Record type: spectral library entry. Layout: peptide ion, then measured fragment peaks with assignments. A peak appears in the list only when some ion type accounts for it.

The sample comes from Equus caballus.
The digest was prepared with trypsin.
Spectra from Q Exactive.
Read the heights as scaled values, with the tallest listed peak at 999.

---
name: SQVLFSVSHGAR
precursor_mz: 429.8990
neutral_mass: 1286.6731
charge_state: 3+
mz_values: [216.098, 527.269, 713.369, 175.119, 860.438, 303.178, 626.338, 440.238, 199.072, 158.092, 315.167, 973.518, 510.243, 188.103, 357.189, 298.139]
intensity_values: [999, 726, 666, 629, 437, 260, 210, 176, 142, 133, 101, 57, 51, 51, 50, 43]
ion: ["b2", "y5", "y7", "y1", "y8", "y3", "y6", "y4", "b2-NH3", "y1-NH3", "b3", "y9", "y5-NH3", "a2", "y7++", "b3-NH3"]
Confidence in the match: high

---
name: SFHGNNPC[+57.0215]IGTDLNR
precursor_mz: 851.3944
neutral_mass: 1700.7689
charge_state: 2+
mz_values: [1045.510, 402.246, 354.156, 1330.618, 175.119, 372.167, 195.088, 675.344, 1159.550, 429.188, 657.274, 1273.601, 423.173, 207.113, 543.228, 309.130, 258.091, 289.162, 640.246, 158.093, 948.453, 285.134, 167.093]
intensity_values: [999, 868, 822, 722, 701, 575, 514, 452, 255, 249, 249, 240, 235, 233, 200, 168, 144, 141, 128, 126, 116, 108, 66]
ion: ["y9", "y3", "b3-H2O", "y12", "y1", "b3", "int. HG", "y6", "y10", "b4", "b6", "y11", "int. HGNN", "a2", "b5", "int. HGN", "int. PC[+57.0215]", "y2", "b6-NH3", "y1-NH3", "y8", "int. FH", "int. HG-CO"]
Confidence in the match: high